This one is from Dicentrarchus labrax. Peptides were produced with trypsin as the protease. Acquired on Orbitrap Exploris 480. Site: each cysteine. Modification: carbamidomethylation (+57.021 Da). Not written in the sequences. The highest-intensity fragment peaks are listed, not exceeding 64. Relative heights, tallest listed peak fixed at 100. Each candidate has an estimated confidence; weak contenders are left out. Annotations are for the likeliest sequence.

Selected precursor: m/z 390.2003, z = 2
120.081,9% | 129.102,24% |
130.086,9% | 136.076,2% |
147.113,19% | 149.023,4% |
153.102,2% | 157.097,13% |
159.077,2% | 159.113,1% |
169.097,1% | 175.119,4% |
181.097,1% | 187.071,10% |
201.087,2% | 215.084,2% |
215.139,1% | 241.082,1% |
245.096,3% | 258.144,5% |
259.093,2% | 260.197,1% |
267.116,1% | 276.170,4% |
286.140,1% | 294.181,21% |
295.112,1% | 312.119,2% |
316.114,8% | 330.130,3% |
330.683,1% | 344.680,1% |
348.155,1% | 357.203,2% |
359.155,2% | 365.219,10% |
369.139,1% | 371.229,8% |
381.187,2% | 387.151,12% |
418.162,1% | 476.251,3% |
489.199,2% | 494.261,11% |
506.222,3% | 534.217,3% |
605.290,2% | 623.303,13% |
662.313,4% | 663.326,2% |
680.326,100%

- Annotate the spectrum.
  147.113 y1 +K, 294.181 y2 +F, 365.219 y3 +A, 494.261 y4 +E, 623.303 y5 +E, 680.326 y6 +G, 157.097 b2 +VG, 286.140 b3 +E, 130.086 y1-NH3, 276.170 y2-H2O, 476.251 y4-H2O, 605.290 y5-H2O, 662.313 y6-H2O, 129.102 a2, 258.144 a3, 159.077 int(GE-CO), 187.071 int(GE), 201.087 int(EA), 241.082 int(EE-H2O), 259.093 int(EE), 312.119 int(EEA-H2O), 316.114 int(GEE), 330.130 int(EEA), 348.155 int(EAF), 387.151 int(GEEA), 120.081 imm. F

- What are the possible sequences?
  VGEEAFK, 99%